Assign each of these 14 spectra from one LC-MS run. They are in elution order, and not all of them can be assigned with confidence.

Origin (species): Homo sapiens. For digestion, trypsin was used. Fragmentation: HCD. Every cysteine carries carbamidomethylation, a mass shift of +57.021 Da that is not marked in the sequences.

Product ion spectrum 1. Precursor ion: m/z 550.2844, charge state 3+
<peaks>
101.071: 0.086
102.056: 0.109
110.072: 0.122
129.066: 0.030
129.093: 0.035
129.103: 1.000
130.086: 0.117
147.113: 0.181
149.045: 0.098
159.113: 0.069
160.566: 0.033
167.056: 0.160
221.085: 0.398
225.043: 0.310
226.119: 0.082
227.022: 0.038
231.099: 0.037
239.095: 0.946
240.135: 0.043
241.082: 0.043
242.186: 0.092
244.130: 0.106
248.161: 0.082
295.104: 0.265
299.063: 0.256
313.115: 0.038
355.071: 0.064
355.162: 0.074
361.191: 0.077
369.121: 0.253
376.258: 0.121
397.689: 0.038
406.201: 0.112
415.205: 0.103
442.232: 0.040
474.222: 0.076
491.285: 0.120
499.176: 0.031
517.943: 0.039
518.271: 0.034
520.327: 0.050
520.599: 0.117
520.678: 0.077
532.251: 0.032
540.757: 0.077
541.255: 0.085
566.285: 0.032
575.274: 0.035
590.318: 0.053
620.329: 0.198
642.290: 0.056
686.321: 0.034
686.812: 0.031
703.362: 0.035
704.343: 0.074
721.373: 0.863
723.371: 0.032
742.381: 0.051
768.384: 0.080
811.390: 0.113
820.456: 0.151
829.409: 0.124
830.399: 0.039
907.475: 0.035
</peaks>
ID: LKEEQNSVTEN[Deamidated]KTK
Assignment confidence: 99%
Theoretical neutral mass: 1647.8315 Da
Error: -0.1 ppm
Intensity explained: 48%
Protein: Uncharacterized protein C19orf18 (C19orf18, Q8NEA5)
Organism: Homo sapiens
Neutral mass: 1647.831 Da
Order taken from the database: E3-N6
Labelled peaks:
y1-H2O	129.103
y6	721.373
y5	620.329
y1	147.113
y7	820.456
b7	829.409
y3	376.258
y4	491.285
y1-NH3	130.086
b7-H2O	811.390
b7-H2O 2+	406.201
immonium E	102.056
b7 2+	415.205
b2	242.186
immonium Q	101.071
y2	248.161
y13 2+	768.384
y6 2+	361.191
int. TEN[Deamidated]K	474.222
y12 2+	704.343
b6	742.381
y6-H2O	703.362
y8	907.475
y10-H2O 2+	566.285

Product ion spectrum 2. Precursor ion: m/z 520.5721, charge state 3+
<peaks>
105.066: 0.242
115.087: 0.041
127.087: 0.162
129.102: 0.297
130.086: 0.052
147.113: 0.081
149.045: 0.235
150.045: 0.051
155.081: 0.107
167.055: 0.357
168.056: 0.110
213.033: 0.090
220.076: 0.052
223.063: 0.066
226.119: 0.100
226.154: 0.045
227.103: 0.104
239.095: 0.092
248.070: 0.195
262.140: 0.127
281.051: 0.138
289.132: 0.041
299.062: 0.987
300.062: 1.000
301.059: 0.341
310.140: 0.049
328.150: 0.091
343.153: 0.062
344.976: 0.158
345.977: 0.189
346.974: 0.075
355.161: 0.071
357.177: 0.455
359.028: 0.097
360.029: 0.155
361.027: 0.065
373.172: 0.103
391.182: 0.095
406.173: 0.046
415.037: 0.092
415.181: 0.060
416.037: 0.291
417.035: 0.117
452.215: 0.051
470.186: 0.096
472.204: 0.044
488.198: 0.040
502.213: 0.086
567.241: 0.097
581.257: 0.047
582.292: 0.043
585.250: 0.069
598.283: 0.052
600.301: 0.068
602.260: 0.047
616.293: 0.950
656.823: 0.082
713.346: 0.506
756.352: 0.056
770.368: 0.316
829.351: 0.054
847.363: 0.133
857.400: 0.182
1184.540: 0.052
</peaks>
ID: SCKPETSGPPQEDK
Assignment confidence: 99%
Theoretical neutral mass: 1558.6933 Da
Error: +0.7 ppm
Intensity explained: 43%
Protein: T-complex protein 11 homolog (TCP11, Q8WWU5)
Organism: Homo sapiens
Neutral mass: 1558.694 Da
Order taken from the database: S1-C2, P4-E5, P10-Q11
Labelled peaks:
y5	616.293
y6	713.346
y6 2+	357.177
y7	770.368
y1-H2O	129.102
b2	248.070
y8	857.400
b8	847.363
y2	262.140
y3-H2O	373.172
int. PPQED	567.241
int. PQED	470.186
y3	391.182
int. PET	328.150
y4-NH3	502.213
y12 2+	656.823
y1	147.113
int. PQE	355.161
b6-H2O 2+	343.153
b8-H2O 2+	415.181
b8-H2O	829.351
y11	1184.540
y5-H2O	598.283
y1-NH3	130.086
a2	220.076
int. PPQE	452.215
int. PET-H2O	310.140
b5	602.260
int. PETSG	472.204

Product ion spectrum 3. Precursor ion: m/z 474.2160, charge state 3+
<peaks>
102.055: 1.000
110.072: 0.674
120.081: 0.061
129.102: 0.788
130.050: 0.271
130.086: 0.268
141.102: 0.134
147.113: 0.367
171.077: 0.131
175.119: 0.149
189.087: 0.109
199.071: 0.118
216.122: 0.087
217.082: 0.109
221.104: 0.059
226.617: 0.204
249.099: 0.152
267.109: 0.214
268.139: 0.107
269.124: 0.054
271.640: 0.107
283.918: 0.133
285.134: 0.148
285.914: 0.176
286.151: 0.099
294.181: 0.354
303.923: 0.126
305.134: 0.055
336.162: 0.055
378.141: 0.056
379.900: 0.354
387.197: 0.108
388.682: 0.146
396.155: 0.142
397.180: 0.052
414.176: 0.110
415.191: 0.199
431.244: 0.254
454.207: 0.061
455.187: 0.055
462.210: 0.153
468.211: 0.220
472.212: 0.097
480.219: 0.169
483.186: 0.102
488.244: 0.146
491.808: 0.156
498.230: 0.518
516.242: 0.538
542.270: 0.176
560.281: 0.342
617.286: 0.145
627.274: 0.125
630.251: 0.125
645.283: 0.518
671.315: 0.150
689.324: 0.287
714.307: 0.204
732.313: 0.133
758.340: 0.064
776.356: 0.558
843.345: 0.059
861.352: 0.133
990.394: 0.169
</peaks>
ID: ERETESEEHFK
Assignment confidence: 99%
Theoretical neutral mass: 1419.6266 Da
Error: -0.3 ppm
Intensity explained: 79%
Protein: Coiled-coil domain-containing protein 39 (CCDC39, Q9UFE4)
Organism: Homo sapiens
Neutral mass: 1419.626 Da
Order taken from the database: E1-R2
Labelled peaks:
a1	102.055
y1-H2O	129.102
immonium H	110.072
y6	776.356
b4	516.242
b4-H2O	498.230
b5	645.283
y1	147.113
y2	294.181
y4	560.281
y5	689.324
y1-NH3	130.086
y3	431.244
parent-H2O 3+	468.211
int. EH	267.109
b6-H2O	714.307
b3	415.191
y4-H2O	542.270
b8	990.394
int. EH-H2O	249.099
y5-H2O	671.315
int. HF	285.134
y6 2+	388.682
a4	488.244
a5	617.286
b6	732.313
b7	861.352
b5-H2O	627.274
int. ES-H2O	199.071
int. EHF	414.176
int. ES-CO	189.087
int. ES	217.082
a3	387.197
b2-H2O	268.139
y4-H2O 2+	271.640
int. SEEH	483.186
b2	286.151
y3 2+	216.122
y6-H2O	758.340
immonium F	120.081
b7-H2O	843.345
y5-H2O 2+	336.162
b2-NH3	269.124
b3-H2O	397.180

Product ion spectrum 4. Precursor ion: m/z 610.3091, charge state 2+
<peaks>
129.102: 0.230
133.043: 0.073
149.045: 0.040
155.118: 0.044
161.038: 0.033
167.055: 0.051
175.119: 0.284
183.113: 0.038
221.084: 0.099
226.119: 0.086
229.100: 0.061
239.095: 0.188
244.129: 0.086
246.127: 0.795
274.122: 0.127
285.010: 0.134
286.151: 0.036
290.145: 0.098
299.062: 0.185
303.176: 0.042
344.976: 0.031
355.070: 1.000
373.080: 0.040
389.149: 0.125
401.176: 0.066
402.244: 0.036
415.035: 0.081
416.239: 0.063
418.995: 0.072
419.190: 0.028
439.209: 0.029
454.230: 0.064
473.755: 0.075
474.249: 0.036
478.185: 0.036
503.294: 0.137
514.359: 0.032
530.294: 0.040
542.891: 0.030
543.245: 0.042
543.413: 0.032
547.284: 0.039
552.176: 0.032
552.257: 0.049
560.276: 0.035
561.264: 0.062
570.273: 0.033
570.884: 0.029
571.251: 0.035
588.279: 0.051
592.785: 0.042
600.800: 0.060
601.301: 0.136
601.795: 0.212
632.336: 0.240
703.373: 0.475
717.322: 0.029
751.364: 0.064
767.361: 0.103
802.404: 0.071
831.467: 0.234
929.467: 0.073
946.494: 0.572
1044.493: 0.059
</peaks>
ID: CIDKAETVQR
Assignment confidence: 99%
Theoretical neutral mass: 1218.6027 Da
Error: +0.8 ppm
Intensity explained: 54%
Protein: Mitochondria-eating protein (SPATA18, Q8TC71)
Organism: Homo sapiens
Neutral mass: 1218.604 Da
Order taken from the database: none
Labelled peaks:
a2	246.127
y8	946.494
y6	703.373
y1	175.119
y5	632.336
y7	831.467
parent-NH3 2+	601.795
y4	503.294
parent-H2O 2+	601.301
b2	274.122
b3	389.149
int. DK	244.129
y8 2+	473.755
a1	133.043
y8-NH3	929.467
b7-NH3 2+	401.176
y7 2+	416.239
b5	588.279
y2	303.176
y9 2+	530.294
y2-NH3	286.151
y3	402.244
b5-NH3	571.251
b5-H2O	570.273
b6	717.322

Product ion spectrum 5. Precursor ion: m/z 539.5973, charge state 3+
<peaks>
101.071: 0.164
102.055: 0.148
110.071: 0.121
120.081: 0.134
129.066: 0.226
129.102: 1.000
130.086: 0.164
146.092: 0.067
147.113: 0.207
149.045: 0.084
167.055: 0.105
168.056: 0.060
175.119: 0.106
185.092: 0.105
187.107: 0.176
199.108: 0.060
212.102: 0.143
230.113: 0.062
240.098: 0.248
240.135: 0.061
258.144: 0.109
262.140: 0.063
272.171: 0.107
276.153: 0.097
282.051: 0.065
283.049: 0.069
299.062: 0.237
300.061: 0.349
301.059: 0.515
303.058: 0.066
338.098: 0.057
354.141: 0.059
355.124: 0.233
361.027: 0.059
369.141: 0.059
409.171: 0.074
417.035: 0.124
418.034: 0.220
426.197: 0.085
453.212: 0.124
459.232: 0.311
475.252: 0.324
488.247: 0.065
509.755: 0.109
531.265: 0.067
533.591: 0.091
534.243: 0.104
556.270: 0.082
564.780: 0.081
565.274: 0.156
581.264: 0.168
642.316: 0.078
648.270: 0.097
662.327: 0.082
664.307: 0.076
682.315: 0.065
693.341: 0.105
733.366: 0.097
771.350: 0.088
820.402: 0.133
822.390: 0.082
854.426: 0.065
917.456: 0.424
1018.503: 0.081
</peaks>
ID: QQDVQTPSAKEEEK
Assignment confidence: 99%
Theoretical neutral mass: 1615.7689 Da
Error: +0.7 ppm
Intensity explained: 48%
Protein: Disintegrin and metalloproteinase domain-containing protein 29 (ADAM29, Q9UKF5)
Organism: Homo sapiens
Neutral mass: 1615.770 Da
Order taken from the database: Q1-Q5
Labelled peaks:
y1-H2O	129.102
y8	917.456
y8 2+	459.232
b2-NH3	240.098
b3-NH3	355.124
y1	147.113
b5-H2O	581.264
y1-NH3	130.086
a1	101.071
y10-NH3 2+	565.274
immonium E	102.055
y7	820.402
b4-H2O	453.212
y2-H2O	258.144
y9 2+	509.755
y4	534.243
y2	276.153
y6	733.366
parent-H2O 3+	533.591
y5	662.327
y10-H2O 2+	564.780
y9	1018.503
b6-H2O	682.315
b3-H2O	354.141

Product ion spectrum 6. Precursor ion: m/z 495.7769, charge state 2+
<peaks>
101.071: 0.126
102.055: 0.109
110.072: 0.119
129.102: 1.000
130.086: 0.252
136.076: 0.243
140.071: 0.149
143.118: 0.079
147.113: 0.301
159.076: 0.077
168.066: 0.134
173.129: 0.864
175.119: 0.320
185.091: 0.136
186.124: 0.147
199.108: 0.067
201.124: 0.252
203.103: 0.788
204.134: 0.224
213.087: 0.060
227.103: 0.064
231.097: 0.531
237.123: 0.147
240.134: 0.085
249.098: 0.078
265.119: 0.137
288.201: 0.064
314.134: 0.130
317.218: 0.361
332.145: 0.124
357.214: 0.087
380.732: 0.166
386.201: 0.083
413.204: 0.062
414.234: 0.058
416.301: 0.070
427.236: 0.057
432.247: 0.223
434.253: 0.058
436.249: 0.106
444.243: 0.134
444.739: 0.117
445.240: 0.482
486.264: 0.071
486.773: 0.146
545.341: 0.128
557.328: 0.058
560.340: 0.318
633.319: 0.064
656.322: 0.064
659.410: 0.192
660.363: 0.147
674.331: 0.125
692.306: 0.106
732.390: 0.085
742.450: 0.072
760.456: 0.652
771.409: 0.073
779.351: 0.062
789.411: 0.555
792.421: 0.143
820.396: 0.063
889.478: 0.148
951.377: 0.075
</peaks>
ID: TETVKDLGK
Assignment confidence: 99%
Theoretical neutral mass: 989.5393 Da
Error: -0.1 ppm
Intensity explained: 62%
Protein: Dynein axonemal heavy chain 2 (DNAH2, Q9P225)
Organism: Homo sapiens
Neutral mass: 989.539 Da
Order taken from the database: T1-E2
Labelled peaks:
y1-H2O	129.102
int. TV-CO	173.129
a2	203.103
y7	760.456
b2	231.097
y3	317.218
y5	560.340
y1	147.113
y1-NH3	130.086
int. TV	201.124
y2	204.134
y4	432.247
y6	659.410
y7 2+	380.732
y2-H2O	186.124
parent-H2O 2+	486.773
int. TVKD	444.243
b3-H2O	314.134
b6	674.331
b3	332.145
immonium E	102.055
y8-H2O 2+	436.249
int. KDL	357.214
y7-H2O	742.450
b6-H2O	656.322
b4-H2O	413.204
b2-H2O	213.087
y4-H2O	414.234

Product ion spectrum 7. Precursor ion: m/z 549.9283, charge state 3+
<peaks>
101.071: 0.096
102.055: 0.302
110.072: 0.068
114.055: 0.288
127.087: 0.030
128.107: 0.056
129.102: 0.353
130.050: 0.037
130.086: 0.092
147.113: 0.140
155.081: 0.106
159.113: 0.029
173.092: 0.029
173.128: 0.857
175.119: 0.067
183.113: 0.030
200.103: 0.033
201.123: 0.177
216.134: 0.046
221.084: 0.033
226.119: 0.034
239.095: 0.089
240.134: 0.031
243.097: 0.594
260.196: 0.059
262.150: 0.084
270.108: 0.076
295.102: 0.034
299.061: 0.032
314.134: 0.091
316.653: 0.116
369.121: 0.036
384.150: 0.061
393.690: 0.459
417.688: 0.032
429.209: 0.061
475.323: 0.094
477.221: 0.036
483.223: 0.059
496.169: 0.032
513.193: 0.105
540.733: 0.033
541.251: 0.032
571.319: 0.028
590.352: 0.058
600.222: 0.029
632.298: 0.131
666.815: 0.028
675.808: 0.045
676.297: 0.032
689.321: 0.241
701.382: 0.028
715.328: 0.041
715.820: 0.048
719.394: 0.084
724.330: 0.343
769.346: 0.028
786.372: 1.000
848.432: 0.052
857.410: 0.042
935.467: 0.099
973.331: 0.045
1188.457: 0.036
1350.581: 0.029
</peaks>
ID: TVPGDNESEEDSKIK
Assignment confidence: 99%
Theoretical neutral mass: 1646.7635 Da
Error: -0.3 ppm
Intensity explained: 42%
Protein: Disintegrin and metalloproteinase domain-containing protein 7 (ADAM7, Q9H2U9)
Organism: Homo sapiens
Neutral mass: 1646.763 Da
Order taken from the database: T1-V2, G4-E7, S12-K13
Labelled peaks:
a2	173.128
y1-H2O	129.102
y13 2+	724.330
immonium E	102.055
b2	201.123
y1	147.113
int. PGDNE	513.193
y8	935.467
y4	475.323
y1-NH3	130.086
y6	719.394
int. PGD	270.108
int. PGDN	384.150
y2	260.196
y13 3+	483.223
y5	590.352
y7	848.432
y13-NH3 2+	715.820
y12 2+	675.808
y13-H2O 2+	715.328
b2-H2O	183.113
int. PGDNES	600.222
y6-H2O	701.382

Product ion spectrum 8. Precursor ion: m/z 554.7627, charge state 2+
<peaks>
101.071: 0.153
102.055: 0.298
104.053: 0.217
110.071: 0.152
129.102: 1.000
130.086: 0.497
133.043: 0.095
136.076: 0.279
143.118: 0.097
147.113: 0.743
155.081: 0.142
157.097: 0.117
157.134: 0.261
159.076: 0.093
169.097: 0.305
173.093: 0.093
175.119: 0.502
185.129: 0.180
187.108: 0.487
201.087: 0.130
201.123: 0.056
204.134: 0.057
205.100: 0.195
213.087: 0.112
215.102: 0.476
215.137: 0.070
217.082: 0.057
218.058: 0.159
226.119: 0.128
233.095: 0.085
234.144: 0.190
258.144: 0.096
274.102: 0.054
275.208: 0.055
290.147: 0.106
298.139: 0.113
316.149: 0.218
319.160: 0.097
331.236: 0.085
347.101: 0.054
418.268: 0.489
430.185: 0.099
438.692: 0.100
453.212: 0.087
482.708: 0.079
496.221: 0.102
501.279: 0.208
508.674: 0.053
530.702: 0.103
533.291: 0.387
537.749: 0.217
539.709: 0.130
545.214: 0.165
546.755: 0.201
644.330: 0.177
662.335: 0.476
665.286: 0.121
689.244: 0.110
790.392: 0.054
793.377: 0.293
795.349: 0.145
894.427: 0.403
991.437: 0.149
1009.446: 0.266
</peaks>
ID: VDTMEN[Deamidated]SAIK
Assignment confidence: 99%
Theoretical neutral mass: 1107.5118 Da
Error: -0.9 ppm
Intensity explained: 61%
Protein: Serine/threonine-protein phosphatase with EF-hands 1 (PPEF1, O14829)
Organism: Homo sapiens
Neutral mass: 1107.511 Da
Order taken from the database: A8-I9
Labelled peaks:
y1-H2O	129.102
y1	147.113
y1-NH3	130.086
y4	418.268
a2	187.108
y6	662.335
b2	215.102
y8	894.427
y5	533.291
immonium E	102.055
y7	793.377
y9	1009.446
int. AI-CO	157.134
b3	316.149
immonium M	104.053
int. TM-CO	205.100
int. AI	185.129
y6-H2O	644.330
y9-H2O	991.437
b3-H2O	298.139
y9-H2O 2+	496.221
y5-H2O 2+	258.144
int. SA	159.076
y3	331.236
int. TM	233.095
int. DT	217.082
int. N[Deamidated]SA	274.102

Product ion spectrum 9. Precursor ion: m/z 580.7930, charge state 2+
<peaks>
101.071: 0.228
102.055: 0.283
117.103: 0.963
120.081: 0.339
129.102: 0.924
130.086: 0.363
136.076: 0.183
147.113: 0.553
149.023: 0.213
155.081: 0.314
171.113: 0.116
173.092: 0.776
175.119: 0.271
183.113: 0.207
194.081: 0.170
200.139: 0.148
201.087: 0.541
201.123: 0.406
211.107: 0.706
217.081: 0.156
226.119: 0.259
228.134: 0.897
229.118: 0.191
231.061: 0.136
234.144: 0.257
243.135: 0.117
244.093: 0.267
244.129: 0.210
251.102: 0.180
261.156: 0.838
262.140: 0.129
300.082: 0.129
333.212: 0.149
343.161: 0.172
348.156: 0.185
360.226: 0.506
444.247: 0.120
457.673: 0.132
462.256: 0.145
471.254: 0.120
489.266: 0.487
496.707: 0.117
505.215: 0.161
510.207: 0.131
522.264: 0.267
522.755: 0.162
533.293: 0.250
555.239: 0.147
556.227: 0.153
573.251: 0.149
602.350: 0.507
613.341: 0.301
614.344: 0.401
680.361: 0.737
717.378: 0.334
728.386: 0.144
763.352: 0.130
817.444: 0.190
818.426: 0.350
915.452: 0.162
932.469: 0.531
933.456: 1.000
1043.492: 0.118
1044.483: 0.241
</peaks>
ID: VQDTN[Deamidated]LEVNK
Assignment confidence: 99%
Theoretical neutral mass: 1159.5721 Da
Error: -0.5 ppm
Intensity explained: 50%
Protein: Testis-specific gene 10 protein (TSGA10, Q9BZW7)
Organism: Homo sapiens
Neutral mass: 1159.571 Da
Order taken from the database: V1-Q2
Labelled peaks:
y8	933.456
y1-H2O	129.102
b2	228.134
y2	261.156
b2-NH3	211.107
y1	147.113
y5	602.350
y3	360.226
y4	489.266
int. N[Deamidated]L-CO	201.123
y1-NH3	130.086
y7	818.426
y6	717.378
immonium E	102.055
int. QD	244.093
y9-NH3	1044.483
immonium Q	101.071
y2-NH3	244.129
int. N[Deamidated]L	229.118
b3	343.161
int. DT	217.081
a2	200.139
y4-H2O	471.254
y9-H2O	1043.492
int. LE	243.135

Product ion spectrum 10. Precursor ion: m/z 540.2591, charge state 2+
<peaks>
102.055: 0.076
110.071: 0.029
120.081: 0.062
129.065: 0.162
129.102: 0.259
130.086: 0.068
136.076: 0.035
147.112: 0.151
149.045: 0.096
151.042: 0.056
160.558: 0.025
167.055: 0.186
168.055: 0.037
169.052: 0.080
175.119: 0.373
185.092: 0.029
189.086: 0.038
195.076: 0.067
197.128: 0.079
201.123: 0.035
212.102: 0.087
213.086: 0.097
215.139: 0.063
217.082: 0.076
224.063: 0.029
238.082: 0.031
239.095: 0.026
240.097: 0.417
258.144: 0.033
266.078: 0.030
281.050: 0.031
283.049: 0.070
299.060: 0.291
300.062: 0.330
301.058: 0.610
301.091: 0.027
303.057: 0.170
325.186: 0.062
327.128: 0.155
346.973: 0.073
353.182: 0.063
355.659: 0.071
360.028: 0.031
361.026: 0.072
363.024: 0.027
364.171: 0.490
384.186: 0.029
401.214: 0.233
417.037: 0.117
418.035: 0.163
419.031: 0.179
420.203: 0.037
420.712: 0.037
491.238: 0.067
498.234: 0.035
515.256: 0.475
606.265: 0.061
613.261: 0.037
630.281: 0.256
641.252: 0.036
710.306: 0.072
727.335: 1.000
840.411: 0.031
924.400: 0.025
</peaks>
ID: [Gln->pyro-Glu]-QQLPDNPER
Assignment confidence: 99%
Theoretical neutral mass: 1078.5043 Da
Error: -0.6 ppm
Intensity explained: 50%
Protein: Probable E3 ubiquitin-protein ligase TRIML1 (TRIML1, Q8N9V2)
Organism: Homo sapiens
Neutral mass: 1078.504 Da
Order taken from the database: Q1-Q2, P7-E8
Labelled peaks:
y6	727.335
y6 2+	364.171
y4	515.256
b2	240.097
y1	175.119
y5	630.281
y3	401.214
int. PDN	327.128
int. PD	213.086
a2	212.102
immonium E	102.055
y6-NH3	710.306
y6-NH3 2+	355.659
b3	353.182
a3	325.186
y7 2+	420.712
y5-NH3	613.261
y4-NH3	498.234
y7	840.411
y3-NH3	384.186
int. PD-CO	185.092

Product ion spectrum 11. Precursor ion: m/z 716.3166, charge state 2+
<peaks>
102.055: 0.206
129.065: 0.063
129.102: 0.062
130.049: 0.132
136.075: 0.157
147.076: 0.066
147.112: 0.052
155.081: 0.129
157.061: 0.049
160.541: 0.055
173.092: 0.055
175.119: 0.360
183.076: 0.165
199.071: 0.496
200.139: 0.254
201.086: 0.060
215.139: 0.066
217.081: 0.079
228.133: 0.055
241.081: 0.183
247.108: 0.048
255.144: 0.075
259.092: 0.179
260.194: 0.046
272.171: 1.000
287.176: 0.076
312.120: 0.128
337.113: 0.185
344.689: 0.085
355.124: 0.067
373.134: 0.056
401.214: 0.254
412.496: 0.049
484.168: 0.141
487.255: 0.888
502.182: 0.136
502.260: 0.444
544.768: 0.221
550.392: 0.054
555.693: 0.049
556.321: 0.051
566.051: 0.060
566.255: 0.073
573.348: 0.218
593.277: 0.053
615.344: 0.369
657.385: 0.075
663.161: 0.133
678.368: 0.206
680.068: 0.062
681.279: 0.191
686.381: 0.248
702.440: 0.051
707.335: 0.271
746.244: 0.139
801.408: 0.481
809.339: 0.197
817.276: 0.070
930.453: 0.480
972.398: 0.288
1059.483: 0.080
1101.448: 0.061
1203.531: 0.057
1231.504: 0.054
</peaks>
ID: [Gln->pyro-Glu]-QSSSEEDALTEPR
Assignment confidence: 99%
Theoretical neutral mass: 1430.6161 Da
Error: +1.8 ppm
Intensity explained: 51%
Protein: Probable E3 ubiquitin-protein ligase MARCHF10 (MARCHF10, Q8NA82)
Organism: Homo sapiens
Neutral mass: 1430.619 Da
Order taken from the database: Q1-S2
Labelled peaks:
y2	272.171
b2	199.071
y7	801.408
y8	930.453
y4	502.260
y5	615.344
y1	175.119
y3	401.214
y6	686.381
immonium E	102.055
int. EE-H2O	241.081
int. EE	259.092
b5-H2O	484.168
b7	746.244
b5	502.182
y9	1059.483
int. SE	217.081
y2-NH3	255.144
b8	817.276
b4-H2O	355.124
int. LT	215.139
b4	373.134

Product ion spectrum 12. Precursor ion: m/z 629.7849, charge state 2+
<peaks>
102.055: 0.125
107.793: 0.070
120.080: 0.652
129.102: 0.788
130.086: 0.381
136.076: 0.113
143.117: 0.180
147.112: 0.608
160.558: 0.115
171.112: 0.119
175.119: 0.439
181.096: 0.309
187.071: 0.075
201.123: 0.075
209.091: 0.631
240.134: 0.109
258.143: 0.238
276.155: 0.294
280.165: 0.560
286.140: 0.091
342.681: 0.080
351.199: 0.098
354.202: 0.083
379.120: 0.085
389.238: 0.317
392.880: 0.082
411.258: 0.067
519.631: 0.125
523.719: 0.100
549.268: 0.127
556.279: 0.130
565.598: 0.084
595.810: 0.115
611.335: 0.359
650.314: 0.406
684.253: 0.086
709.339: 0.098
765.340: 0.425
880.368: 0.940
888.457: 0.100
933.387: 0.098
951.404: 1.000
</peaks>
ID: [Gln->pyro-Glu]-QPVADDTCLEK
Assignment confidence: 99%
Theoretical neutral mass: 1257.5547 Da
Error: +0.4 ppm
Intensity explained: 70%
Protein: Integrator complex assembly factor BRAT1 (BRAT1, Q6PJG6)
Organism: Homo sapiens
Neutral mass: 1257.555 Da
Order taken from the database: Q1-P2
Labelled peaks:
y8	951.404
y7	880.368
y1-H2O	129.102
b2	209.091
y1	147.112
a3	280.165
y6	765.340
y5	650.314
y1-NH3	130.086
y3	389.238
a2	181.096
y2	276.155
y2-H2O	258.143
int. VA-CO	143.117
y4	549.268
immonium E	102.055
int. VA	171.112
y8-H2O	933.387
int. VAD	286.140
int. AD	187.071

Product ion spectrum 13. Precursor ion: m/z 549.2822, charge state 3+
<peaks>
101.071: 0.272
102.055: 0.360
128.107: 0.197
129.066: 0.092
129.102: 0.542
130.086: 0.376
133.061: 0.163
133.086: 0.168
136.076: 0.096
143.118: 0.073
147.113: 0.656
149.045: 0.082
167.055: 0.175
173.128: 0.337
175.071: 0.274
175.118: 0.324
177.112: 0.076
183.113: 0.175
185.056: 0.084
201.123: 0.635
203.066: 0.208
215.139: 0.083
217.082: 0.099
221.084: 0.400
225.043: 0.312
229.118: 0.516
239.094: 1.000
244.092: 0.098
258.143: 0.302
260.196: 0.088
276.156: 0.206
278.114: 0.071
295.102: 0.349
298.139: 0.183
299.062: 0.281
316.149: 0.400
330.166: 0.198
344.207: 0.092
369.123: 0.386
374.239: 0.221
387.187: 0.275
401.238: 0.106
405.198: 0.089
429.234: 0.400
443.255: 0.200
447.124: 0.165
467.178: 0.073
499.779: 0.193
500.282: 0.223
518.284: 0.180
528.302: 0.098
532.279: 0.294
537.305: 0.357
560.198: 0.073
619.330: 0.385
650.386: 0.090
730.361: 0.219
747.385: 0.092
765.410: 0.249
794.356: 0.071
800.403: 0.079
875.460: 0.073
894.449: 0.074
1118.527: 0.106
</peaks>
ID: VTDLVN[Deamidated]QQQTLEEK
Assignment confidence: 55%
Close rivals: VTDLVNQ[Deamidated]QQTLEEK, probability 35%; VTDLVNQQ[Deamidated]QTLEEK, probability 5%
Protein: Outer dense fiber protein 2 (ODF2, Q5BJF6)
Organism: Homo sapiens
Neutral mass: 1644.825 Da
Labelled peaks (top candidate):
y1	147.113
b2	201.123
y1-H2O	129.102
b3	316.149
b4	429.234
y5	619.330
y1-NH3	130.086
immonium E	102.055
a2	173.128
y2-H2O	258.143
y3-H2O	387.187
immonium Q	101.071
y6-NH3	730.361
y2	276.156
int. TDL	330.166
b3-H2O	298.139
y4	518.284
b2-H2O	183.113
y9	1118.527
a4	401.238
b5	528.302
y6	747.385
y3	405.198

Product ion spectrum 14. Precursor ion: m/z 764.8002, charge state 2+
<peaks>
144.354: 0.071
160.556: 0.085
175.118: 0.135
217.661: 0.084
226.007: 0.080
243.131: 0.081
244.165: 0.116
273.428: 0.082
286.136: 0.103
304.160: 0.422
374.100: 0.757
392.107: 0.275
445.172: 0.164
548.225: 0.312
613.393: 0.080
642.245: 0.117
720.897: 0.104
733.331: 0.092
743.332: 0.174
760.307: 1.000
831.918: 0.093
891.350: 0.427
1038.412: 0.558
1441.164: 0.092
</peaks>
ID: EDM[Oxidation]VFMPDEDER
Assignment confidence: 99%
Theoretical neutral mass: 1527.5858 Da
Error: +0.1 ppm
Intensity explained: 71%
Protein: Protein-glutamine gamma-glutamyltransferase 4 (TGM4, P49221)
Organism: Homo sapiens
Neutral mass: 1527.586 Da
Order taken from the database: E1-M3, P7-D8, E9-D10
Labelled peaks:
y6	760.307
b3-H2O	374.100
y8	1038.412
y7	891.350
y2	304.160
y4	548.225
b3	392.107
y1	175.118